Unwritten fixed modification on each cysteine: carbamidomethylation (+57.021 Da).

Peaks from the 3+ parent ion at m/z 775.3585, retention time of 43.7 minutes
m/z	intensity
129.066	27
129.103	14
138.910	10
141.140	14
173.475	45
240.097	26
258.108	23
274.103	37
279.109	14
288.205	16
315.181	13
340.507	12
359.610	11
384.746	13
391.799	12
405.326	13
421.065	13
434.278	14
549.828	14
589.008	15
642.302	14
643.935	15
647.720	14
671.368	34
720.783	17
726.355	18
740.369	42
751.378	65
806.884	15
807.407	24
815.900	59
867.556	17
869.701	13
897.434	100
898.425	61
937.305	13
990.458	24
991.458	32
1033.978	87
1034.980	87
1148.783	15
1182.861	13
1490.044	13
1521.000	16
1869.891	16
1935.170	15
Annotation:
- 897.434: y_16 2+
- 1033.978: y_19 2+
- 751.378: y_14 2+
- 815.900: y_15 2+
- 274.103: internal SGE
- 671.368: y_13 2+
- 240.097: b_2-H2O
- 990.458: y_18 2+
- 258.108: b_2
- 867.556: y_8
- 806.884: y_15-H2O 2+
- 434.278: y_8 2+
- 384.746: y_7 2+
Sequence: EQSGEYECSASNDVAAPVVRR, strong
Modified residues: only the fixed ones
Formula: C94H150N30O37S
Mass error: +1.6 ppm
Matched intensity: 43%
Bond coverage: 8 of 20
Source protein: Neurotrimin (Ntm, Q99PJ0)
Location: 194-214
Measured neutral mass: 2323.054 Da
Order not fixed by the main ion series: E1-Q2, G4-E5, S9-D13, A15-R21

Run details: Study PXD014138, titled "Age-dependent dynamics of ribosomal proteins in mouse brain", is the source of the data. Species of origin: Mus musculus. The sample: strain: CD-1 IGS. The proteins underwent trypsin digestion. Data acquired on Orbitrap Fusion.